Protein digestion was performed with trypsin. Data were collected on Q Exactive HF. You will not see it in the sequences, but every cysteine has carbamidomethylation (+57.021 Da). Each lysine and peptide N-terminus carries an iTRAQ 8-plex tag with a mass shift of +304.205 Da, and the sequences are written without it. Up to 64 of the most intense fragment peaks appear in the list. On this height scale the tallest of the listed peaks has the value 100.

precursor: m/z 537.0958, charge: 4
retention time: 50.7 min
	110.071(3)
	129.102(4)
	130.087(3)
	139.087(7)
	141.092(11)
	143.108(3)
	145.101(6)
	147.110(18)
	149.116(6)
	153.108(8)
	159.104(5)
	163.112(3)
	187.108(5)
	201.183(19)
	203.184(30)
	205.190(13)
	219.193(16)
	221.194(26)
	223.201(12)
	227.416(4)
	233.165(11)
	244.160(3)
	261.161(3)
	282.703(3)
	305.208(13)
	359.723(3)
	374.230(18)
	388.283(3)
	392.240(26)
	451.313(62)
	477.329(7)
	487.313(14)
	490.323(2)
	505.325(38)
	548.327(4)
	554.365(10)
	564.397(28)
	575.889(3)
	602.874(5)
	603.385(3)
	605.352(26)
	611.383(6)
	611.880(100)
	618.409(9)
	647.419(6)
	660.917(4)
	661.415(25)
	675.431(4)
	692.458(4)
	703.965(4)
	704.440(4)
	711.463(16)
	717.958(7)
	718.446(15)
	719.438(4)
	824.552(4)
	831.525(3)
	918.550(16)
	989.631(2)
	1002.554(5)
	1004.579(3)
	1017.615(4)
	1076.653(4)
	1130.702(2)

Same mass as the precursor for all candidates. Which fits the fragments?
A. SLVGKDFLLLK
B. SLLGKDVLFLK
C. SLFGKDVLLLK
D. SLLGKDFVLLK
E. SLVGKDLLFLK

Select B (SLLGKDVLFLK). The matched b and y ions number 6 for A, 13 for B, 5 for C, 9 for D and 9 for E.

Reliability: high
What each peak is: {"282.703": "y2++", "305.208": "whole tag", "392.240": "b1", "451.313": "y1", "477.329": "a2", "487.313": "b2-H2O", "490.323": "int(GK)", "505.325": "b2", "548.327": "int(KD)", "554.365": "b5++", "564.397": "y2", "602.874": "b6-H2O++", "605.352": "int(GKD)", "611.880": "b6++", "618.409": "b3", "661.415": "b7++", "675.431": "b4", "711.463": "y3", "717.958": "b8++", "824.552": "y4"}